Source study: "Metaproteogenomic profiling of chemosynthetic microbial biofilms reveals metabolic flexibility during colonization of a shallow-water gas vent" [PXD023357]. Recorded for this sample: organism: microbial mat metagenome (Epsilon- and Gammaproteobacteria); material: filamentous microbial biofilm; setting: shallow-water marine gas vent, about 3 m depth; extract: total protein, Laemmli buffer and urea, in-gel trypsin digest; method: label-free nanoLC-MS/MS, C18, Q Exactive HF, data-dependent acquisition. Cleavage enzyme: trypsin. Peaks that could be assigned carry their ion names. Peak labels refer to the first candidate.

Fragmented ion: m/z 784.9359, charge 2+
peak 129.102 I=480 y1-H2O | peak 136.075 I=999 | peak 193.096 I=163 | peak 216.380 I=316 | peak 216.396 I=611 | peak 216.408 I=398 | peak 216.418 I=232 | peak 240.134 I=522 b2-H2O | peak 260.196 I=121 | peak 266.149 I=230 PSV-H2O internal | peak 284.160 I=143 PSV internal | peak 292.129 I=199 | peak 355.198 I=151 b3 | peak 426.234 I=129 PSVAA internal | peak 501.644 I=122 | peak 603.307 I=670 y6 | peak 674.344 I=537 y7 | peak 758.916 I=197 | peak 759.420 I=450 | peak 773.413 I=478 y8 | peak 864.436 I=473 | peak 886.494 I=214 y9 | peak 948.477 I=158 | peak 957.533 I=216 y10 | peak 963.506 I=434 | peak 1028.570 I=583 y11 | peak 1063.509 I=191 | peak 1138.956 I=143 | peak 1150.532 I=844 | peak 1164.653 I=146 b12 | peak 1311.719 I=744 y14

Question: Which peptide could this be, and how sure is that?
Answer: EKPSVAAIVAPTSGNK (99%)

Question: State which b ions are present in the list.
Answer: b3 and b12.

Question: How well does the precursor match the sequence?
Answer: The m/z should be 784.9358 in theory, so the error is +0.2 ppm.